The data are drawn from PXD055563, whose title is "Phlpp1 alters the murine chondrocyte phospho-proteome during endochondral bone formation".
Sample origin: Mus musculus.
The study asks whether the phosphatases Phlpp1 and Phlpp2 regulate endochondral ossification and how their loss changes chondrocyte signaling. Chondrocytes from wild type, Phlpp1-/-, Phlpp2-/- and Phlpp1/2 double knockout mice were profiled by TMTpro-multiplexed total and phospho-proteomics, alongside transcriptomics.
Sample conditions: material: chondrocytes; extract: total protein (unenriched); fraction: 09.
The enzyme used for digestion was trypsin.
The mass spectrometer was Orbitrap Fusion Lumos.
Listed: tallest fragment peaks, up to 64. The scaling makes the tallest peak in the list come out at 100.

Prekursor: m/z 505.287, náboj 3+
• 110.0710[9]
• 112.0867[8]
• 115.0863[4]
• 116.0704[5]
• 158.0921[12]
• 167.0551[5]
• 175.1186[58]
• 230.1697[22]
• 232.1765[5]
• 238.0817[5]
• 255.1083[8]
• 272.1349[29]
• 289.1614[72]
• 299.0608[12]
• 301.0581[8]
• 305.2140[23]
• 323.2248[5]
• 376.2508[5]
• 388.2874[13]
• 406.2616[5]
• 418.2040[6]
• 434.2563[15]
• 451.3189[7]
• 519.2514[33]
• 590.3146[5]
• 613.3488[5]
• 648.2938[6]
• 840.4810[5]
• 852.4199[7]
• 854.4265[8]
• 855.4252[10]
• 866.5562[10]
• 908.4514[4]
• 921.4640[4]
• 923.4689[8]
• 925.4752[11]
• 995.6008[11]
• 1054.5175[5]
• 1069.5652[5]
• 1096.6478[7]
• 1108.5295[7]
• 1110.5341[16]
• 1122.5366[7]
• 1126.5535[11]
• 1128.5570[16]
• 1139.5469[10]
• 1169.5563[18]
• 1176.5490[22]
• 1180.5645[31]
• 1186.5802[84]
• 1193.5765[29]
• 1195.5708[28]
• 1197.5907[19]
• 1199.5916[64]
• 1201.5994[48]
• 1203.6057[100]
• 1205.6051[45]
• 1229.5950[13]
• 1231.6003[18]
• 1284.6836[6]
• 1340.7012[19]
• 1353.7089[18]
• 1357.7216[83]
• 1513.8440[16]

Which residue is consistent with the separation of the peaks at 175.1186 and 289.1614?
A gap of 114.0428 fits asparagine (N), residue mass 114.0429.

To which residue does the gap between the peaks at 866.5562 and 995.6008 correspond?
The spacing of 129.0446 matches glutamate (E), whose residue mass is 129.0426.

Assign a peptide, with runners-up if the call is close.
(tmtpro)-EK(tmtpro)ETENR
ID confidence: high

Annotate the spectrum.
y2: 289.16
y1: 175.12
y4: 519.25
y2-NH3: 272.13
whole tag: 305.21
prec: 1513.84
b1: 434.26
y1-NH3: 158.09
b3: 995.60
b2: 866.56
R-NH3 immonium: 112.09
b4: 1096.65
y3: 418.20
y5: 648.29
a1: 406.26
b5 2+: 613.35

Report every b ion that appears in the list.
b1, b2, b3, b4 and b5.

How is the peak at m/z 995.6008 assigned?
m/z 995.6008 is identified as b3, representing the first 3 residues (EKE), charge 1+.